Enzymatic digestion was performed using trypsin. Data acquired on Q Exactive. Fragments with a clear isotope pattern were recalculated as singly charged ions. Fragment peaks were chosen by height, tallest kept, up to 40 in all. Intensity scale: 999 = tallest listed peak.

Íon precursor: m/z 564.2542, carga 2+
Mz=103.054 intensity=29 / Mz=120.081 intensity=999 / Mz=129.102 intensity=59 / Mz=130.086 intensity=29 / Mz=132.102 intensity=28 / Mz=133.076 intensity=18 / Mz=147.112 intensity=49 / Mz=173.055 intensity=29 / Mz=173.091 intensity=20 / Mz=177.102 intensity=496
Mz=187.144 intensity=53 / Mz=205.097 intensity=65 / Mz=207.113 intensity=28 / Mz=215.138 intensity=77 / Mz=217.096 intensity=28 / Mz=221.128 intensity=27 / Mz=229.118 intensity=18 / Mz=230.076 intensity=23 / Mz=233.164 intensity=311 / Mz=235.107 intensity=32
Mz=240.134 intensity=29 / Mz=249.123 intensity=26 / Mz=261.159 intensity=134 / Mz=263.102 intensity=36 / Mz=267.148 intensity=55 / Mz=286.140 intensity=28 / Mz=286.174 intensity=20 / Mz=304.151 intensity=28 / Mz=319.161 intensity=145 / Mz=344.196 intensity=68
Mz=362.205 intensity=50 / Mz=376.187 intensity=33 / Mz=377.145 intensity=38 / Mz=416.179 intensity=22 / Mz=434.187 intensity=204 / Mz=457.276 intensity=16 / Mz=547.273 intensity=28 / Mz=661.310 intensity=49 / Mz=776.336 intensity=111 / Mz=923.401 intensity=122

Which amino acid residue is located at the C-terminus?
K, that is, lysine.

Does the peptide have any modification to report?
Yes. Mods: deamidation on N7.

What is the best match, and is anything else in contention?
{"GFFDNLN[Deamidated]GDK": "99%"}

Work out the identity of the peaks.
imm. F = 120.081 | y_1-H2O = 129.102 | y_1-NH3 = 130.086 | y_1 = 147.112 | internal-N[Deamidated]G = 173.055 | a_2 = 177.102 | b_2 = 205.097 | internal-LN[Deamidated] = 229.118 | internal-DN = 230.076 | internal-FD-CO = 235.107 | internal-FD = 263.102 | internal-LN[Deamidated]G = 286.140 | y_3 = 319.161 | internal-FDN = 377.145 | y_4-H2O = 416.179 | y_4 = 434.187 | y_5 = 547.273 | y_6 = 661.310 | y_7 = 776.336 | y_8 = 923.401

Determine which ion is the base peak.
m/z 120.081, ion imm. F, the immonium ion of phenylalanine.

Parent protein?
V-type proton ATPase subunit (DASC09_005840, A0AAV5QF16, Saccharomycopsis crataegensis), residues 274 to 283.

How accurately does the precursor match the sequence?
The expected m/z is 564.2538, making the error +0.7 ppm.

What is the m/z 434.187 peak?
You are looking at y_4 at m/z 434.187, which corresponds to the last 4 residues (NGDK), charge 1+.